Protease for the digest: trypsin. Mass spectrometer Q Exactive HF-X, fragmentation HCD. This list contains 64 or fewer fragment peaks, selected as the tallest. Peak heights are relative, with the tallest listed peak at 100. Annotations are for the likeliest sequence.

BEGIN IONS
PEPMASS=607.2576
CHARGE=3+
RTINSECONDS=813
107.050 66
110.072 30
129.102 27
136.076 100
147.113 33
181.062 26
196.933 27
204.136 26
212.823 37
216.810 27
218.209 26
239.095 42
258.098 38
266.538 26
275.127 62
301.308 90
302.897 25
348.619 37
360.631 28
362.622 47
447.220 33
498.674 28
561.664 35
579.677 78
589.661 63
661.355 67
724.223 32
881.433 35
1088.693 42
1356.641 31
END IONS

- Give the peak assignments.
  147.113 (y1), 447.220 (y4), 661.355 (y6), 881.433 (y8), 275.127 (b2), 724.223 (b5), 362.622 (b5^2), 498.674 (b8^2), 129.102 (y1-H2O), 110.072 (imm H), 136.076 (imm Y)

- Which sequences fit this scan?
  HHC(cam)EC(cam)SQGYTLNADK 99%

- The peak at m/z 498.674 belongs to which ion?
  The annotation at m/z 498.674 is b8^2, which stands for the first 8 residues (HHCECSQG), charge 2+.

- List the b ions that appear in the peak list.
  b2, b5 and b8.

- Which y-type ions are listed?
  y1, y4, y6 and y8.

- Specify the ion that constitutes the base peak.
  The peak at m/z 136.076 is the ion imm Y, which here means the immonium ion of tyrosine.